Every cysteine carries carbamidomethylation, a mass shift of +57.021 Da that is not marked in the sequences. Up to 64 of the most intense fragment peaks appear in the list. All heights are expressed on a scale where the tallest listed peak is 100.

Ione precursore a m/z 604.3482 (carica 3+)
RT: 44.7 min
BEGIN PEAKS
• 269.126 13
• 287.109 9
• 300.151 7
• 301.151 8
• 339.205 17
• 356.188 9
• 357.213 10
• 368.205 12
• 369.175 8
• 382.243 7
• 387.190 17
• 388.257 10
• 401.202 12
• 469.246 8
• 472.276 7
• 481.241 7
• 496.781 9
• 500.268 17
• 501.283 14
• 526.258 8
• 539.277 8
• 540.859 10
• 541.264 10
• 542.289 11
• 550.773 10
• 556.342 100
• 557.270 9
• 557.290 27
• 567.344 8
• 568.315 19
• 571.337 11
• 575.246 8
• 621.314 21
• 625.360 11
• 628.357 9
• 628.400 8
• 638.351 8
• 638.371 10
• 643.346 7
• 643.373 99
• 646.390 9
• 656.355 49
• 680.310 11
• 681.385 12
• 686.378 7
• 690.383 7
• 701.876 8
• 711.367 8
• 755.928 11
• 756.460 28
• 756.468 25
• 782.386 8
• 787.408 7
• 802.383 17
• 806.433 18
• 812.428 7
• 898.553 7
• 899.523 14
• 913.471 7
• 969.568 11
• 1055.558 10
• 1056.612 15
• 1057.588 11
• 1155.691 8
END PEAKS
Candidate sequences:
  GVVTAEVVSAAALSPAQLK: 99%
Modifications: none; Precursor mass error: +1.5 ppm; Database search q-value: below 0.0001
Fragment ions:
388.26  y3+
556.34  y5+
643.37  y6+
756.46  y7+
898.55  y9+
969.57  y10+
1056.61  y11+
1155.69  y12+
357.21  b4+
557.29  b6+
656.36  b7+
1055.56  b12+
625.36  y6-H2O+
339.21  b4-H2O+
539.28  b6-H2O+
638.35  b7-H2O+
301.15  int SAAA
401.20  int VTAE

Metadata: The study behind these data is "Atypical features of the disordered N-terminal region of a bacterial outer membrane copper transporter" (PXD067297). Sample organism: Caulobacter vibrioides NA1000. Conditions of this sample: strain: NA1000; medium: PYE. Enzyme: trypsin. The mass spectrometer used for acquisition was timsTOF Pro.